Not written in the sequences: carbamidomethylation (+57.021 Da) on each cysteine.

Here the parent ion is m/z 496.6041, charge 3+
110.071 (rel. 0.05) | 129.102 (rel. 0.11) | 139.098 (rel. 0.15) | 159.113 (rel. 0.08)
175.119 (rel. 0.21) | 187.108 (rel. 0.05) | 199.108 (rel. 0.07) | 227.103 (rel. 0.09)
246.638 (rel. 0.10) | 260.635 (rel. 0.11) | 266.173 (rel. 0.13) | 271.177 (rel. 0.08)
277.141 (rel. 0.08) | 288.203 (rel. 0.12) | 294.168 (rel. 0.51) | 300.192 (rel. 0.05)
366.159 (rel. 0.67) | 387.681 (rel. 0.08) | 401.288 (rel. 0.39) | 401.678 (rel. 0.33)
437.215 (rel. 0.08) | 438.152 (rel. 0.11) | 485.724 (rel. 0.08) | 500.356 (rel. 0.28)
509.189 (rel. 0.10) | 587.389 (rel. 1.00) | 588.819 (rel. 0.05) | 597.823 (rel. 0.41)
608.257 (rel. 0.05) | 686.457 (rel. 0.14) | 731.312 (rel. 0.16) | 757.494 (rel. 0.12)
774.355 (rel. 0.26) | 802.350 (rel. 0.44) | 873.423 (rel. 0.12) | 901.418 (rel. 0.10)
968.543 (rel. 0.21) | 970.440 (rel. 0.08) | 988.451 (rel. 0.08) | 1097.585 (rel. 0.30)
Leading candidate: unknown
Observed mass: 1486.790 Da

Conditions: The sample is from Borreliella burgdorferi. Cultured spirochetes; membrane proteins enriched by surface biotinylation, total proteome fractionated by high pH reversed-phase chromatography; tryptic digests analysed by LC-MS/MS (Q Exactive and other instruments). Sample details: run type: fraction series; strain: B31-5A4; extract: total proteome, high pH reversed-phase fractionation; fraction: fraction 4.